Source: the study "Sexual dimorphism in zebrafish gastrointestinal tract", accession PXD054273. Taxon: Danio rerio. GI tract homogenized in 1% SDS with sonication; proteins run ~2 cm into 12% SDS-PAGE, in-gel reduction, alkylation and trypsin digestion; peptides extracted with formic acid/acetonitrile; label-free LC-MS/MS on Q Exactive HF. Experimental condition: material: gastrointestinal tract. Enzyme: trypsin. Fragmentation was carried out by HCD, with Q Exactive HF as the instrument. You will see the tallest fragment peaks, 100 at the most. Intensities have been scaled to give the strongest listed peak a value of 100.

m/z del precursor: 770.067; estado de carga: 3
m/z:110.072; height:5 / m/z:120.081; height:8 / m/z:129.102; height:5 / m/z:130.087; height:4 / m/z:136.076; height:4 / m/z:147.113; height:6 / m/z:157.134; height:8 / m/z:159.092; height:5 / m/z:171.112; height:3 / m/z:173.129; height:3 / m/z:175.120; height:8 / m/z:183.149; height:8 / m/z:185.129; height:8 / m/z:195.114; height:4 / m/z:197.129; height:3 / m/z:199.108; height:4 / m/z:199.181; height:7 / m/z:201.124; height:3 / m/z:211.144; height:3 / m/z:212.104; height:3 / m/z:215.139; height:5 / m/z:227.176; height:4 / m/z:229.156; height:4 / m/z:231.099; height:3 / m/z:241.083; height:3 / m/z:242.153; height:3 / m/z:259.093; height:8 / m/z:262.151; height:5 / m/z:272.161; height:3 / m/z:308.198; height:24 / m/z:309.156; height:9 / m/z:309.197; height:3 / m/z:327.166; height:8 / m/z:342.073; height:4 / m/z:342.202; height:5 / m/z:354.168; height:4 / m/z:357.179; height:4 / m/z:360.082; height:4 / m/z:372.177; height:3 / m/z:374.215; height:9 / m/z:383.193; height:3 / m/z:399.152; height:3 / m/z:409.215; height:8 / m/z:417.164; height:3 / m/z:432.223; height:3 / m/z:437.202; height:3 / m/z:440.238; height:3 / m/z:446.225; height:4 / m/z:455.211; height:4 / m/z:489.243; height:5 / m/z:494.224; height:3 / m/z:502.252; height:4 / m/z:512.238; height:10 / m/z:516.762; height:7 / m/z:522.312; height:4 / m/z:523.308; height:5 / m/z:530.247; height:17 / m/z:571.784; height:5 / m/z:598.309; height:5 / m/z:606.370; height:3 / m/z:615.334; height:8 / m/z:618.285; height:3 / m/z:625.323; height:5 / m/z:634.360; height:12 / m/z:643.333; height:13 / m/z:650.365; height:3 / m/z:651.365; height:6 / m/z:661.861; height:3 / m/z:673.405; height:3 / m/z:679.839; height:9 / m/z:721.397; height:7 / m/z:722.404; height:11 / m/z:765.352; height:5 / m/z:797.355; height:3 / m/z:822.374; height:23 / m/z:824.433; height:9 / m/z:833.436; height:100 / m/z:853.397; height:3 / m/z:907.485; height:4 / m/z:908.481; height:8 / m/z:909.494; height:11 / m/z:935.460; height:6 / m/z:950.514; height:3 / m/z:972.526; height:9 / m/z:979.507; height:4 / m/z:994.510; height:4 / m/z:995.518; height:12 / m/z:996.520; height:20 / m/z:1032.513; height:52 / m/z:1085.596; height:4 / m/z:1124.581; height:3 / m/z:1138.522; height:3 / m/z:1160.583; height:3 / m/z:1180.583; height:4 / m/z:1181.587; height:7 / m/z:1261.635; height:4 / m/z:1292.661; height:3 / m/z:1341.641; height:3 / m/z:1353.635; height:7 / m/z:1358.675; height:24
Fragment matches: {"y1 +R": 175.120, "y3 +AQ": 374.215, "y4 +D": 489.243, "y5 +E": 618.285, "y6 +F": 765.352, "y7 +G": 822.374, "y8 +I": 935.460, "y9 +P": 1032.513, "y9^2": 516.762, "y12 +PTQ": 1358.675, "y12^2": 679.839, "y15^2 +PPI": 833.436, "b2 +EE": 259.093, "b3 +I": 372.177, "b5 +TG": 530.247, "b6 +I": 643.333, "b9 +PPI": 950.514, "y10-H2O^2": 571.784, "y12-NH3": 1341.641, "y15-H2O^2": 824.433, "b2-H2O": 241.083, "b3-H2O": 354.168, "b4-H2O": 455.211, "b5-H2O": 512.238, "b6-H2O": 625.323, "a2": 231.099, "a5": 502.252, "a6": 615.334, "internal GI": 171.112, "internal IP-CO": 183.149, "internal PP": 195.114, "internal IT-H2O": 197.129, "internal PT": 199.108, "internal IP": 211.144, "internal IT": 215.139, "internal ITG": 272.161, "internal IPP": 308.198, "internal PTQ-H2O": 309.156, "internal PTQ": 327.166, "internal PPIPTQ": 634.360, "imm(F)": 120.081}
Hits:
1. EEITGIPPIPTQPIGFEDAQR, probability 99%
PTMs: none | Calculated monoisotopic mass: 2307.1747 Da | Matched intensity: 60% | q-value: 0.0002 | Protein: Aminopeptidase NAALADL1 (naaladl1, A2BGQ8) | Protein's organism: Danio rerio | Residues the ladder does not order: T4-G5, P7-I9, P10-Q12, A19-Q20